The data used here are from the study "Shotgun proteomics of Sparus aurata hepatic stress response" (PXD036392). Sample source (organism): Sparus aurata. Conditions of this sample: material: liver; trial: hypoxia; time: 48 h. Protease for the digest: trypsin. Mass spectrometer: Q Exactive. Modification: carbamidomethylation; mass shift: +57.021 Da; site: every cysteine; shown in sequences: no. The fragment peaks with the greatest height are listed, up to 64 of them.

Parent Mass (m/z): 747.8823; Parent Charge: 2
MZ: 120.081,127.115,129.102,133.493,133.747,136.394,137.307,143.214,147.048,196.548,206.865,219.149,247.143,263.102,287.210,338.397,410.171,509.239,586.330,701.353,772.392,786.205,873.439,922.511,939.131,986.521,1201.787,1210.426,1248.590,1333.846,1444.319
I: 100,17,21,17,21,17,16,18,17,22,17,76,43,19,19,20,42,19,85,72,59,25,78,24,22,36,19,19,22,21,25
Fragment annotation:
* 120.081 = imm F
* 586.330 = y6
* 873.439 = y9
* 219.149 = a2
* 701.353 = y7
* 772.392 = y8
* 247.143 = b2
* 410.171 = internal FFD
* 986.521 = y10
* 509.239 = b4
* 263.102 = internal FD
Assignment: VFFDITAN[+0.9840]GSPLGR 0.90
Molecular formula: C68H103N17O21 | Monoisotopic mass: 1493.7514 Da | Error: -0.9 ppm | Bonds covered: 6 of 13 | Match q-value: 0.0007 | From protein: Peptidyl-prolyl cis-trans isomerase (LOC115581389, A0A671TNN9) | Species: Sparus aurata | Observed mass: 1493.750 Da | Stretches of unproven order: V1-F2, F3-D4, G9-R14